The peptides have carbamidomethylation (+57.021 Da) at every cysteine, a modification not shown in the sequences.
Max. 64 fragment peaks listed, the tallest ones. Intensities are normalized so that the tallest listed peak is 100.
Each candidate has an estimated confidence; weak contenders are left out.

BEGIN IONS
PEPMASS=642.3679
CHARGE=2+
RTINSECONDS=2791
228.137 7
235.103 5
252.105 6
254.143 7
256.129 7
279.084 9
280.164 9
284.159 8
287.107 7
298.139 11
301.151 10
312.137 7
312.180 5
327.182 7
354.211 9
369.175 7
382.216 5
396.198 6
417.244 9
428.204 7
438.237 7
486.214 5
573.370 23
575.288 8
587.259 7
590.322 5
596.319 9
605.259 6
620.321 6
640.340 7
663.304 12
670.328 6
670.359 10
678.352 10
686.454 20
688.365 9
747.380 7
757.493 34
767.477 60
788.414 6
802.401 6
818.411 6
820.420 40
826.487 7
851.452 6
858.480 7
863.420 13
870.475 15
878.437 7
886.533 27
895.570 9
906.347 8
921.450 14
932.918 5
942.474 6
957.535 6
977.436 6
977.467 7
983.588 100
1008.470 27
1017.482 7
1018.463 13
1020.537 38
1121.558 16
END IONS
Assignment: GAATPEALSVVLR
Certainty: fairly confident
Also possible: none
Mods: none
Elemental formula: C56H98N16O18
Backbone bonds with an ion: 5 of 12
Residues whose order the peaks leave open: G1-T4, S9-R13
Peak labels: 573.370 y5; 686.454 y6; 757.493 y7; 886.533 y8; 983.588 y9; 301.151 b4; 298.139 int(PEA)

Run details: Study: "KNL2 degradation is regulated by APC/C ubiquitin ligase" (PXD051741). Sample organism: Arabidopsis thaliana. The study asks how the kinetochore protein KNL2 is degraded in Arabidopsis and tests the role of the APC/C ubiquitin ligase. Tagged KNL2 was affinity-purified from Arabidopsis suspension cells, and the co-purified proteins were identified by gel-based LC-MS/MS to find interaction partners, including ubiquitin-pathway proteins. GS-tagged KNL2 was affinity-purified on IgG magnetic beads from PSB-D cell extracts, separated by SDS-PAGE, and the gel lanes were sliced and digested in-gel with trypsin. Peptides were run on a C18 nanoLC coupled to a maXis plus UHR-QTOF with DDA and CID. Sample conditions: extract: IgG bead affinity purification, in-gel tryptic digest. For digestion, trypsin was used. Source instrument: maXis.